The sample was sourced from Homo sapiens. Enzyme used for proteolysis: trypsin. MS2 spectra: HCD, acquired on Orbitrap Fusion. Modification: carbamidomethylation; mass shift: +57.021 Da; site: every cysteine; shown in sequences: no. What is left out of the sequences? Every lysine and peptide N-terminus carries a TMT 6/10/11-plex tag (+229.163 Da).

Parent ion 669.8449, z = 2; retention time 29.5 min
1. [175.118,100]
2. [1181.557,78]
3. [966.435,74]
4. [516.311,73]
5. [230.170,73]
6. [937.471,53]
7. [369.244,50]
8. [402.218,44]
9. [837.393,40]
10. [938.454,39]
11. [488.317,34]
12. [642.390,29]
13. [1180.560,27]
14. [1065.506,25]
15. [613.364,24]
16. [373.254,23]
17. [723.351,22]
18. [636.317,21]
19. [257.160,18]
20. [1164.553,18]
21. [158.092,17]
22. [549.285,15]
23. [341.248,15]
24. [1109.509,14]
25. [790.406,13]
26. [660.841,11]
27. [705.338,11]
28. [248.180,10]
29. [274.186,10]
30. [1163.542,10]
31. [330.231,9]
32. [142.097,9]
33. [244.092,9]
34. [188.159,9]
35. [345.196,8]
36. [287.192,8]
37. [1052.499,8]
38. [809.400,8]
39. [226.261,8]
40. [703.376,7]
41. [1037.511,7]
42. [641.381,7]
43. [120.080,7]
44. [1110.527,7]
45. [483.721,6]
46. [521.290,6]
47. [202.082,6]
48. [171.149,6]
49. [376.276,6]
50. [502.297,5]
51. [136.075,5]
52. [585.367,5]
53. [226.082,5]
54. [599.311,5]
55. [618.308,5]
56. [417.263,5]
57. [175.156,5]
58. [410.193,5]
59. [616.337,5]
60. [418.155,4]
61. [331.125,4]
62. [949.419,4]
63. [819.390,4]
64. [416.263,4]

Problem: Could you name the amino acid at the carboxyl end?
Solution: Arginine [R].

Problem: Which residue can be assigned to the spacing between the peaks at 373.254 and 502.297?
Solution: The gap amounts to 129.043; the matching residue is glutamate (E) at residue mass 129.043.

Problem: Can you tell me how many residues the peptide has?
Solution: A total of 10 residues.

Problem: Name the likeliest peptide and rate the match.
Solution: GDFSSNEVVR [0.99]

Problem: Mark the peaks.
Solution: 175.118 = y1 | 966.435 = b7 | 230.170 = whole tag | 937.471 = y8 | 402.218 = b2 | 837.393 = b6 | 1065.506 = b8 | 373.254 = y3 | 723.351 = b5 | 636.317 = b4 | 257.160 = y2-17 | 158.092 = y1-17 | 549.285 = b3 | 790.406 = y7 | 660.841 = parent-18^2+ | 705.338 = b5-18 | 274.186 = y2 | 244.092 = int NE | 287.192 = b1 | 1052.499 = y9 | 809.400 = a6 | 703.376 = y6 | 1037.511 = a8 | 120.080 = imm. F | 521.290 = a3 | 202.082 = int SN | 502.297 = y4 | 226.082 = int NE-18 | 599.311 = y5-17 | 618.308 = b4-18 | 616.337 = y5 | 418.155 = int SSNE | 331.125 = int SNE

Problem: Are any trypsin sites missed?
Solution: None.

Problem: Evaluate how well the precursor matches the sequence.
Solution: The mass error is -1.9 ppm, as the calculated m/z is 669.8462.

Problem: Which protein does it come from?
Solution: FERM domain-containing protein 4A (FRMD4A, Q9P2Q2), residues 151 to 160.

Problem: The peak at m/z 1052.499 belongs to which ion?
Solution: What appears at m/z 1052.499 is y9, namely the last 9 residues (DFSSNEVVR), charge 1+.